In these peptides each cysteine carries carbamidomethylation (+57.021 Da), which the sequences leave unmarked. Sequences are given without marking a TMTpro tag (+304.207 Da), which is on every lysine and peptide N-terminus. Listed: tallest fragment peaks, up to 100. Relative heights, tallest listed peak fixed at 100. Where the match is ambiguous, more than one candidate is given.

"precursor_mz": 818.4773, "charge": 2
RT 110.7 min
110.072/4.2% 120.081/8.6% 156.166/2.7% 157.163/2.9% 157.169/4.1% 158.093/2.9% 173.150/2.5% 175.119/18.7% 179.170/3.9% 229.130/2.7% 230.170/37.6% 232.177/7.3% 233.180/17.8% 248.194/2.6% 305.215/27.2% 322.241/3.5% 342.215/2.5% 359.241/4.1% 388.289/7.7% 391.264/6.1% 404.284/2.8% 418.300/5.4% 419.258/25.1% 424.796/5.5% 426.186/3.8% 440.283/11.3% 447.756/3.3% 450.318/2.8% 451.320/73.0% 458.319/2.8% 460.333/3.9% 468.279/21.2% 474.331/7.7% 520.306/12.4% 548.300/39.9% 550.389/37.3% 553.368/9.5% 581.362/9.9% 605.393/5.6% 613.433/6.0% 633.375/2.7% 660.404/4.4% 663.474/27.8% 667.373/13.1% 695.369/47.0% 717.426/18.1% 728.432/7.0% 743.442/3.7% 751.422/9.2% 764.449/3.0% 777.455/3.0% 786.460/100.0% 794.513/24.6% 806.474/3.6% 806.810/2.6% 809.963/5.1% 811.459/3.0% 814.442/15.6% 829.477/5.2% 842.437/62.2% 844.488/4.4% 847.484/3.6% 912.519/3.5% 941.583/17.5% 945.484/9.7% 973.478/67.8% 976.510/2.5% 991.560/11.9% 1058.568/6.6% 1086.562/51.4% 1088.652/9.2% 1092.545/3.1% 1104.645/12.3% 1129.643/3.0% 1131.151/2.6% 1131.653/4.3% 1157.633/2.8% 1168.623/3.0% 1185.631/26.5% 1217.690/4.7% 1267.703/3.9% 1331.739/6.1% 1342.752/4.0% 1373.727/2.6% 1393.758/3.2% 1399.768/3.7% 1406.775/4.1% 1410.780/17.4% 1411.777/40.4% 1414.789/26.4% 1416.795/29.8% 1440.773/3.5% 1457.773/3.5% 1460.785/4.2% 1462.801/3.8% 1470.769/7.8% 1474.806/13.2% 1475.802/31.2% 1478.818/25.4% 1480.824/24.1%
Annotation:
451.32  y(1) +K
550.39  y(2) +V
663.47  y(3) +L
794.51  y(4) +M
941.58  y(5) +F
1088.65  y(6) +F
1217.69  y(7) +E
419.26  b(1) +N
548.30  b(2) +E
695.37  b(3) +F
842.44  b(4) +F
973.48  b(5) +M
1086.56  b(6) +L
1185.63  b(7) +V
391.26  a(1)
520.31  a(2)
667.37  a(3)
814.44  a(4)
945.48  a(5)
1058.57  a(6)
1157.63  a(7)
809.96  parent-17^2
426.19  internal FFM
120.08  imm. F
305.22  cleaved tag
Leading candidate: NEFFMLVK, probability 99%
Chemical formula: C65[13C]14H124N12[15N]4O18S; Backbone bonds with an ion: 7 of 7; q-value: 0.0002; Measured neutral mass: 1634.940 Da; Order not fixed by the main ion series: none

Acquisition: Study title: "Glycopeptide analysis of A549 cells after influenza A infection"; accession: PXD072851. Sample details: organism: Homo sapiens; influenza A virus; strain: A549; material: cells; fraction: F14. Digestion of the proteins employed trypsin. Fragmentation used: HCD.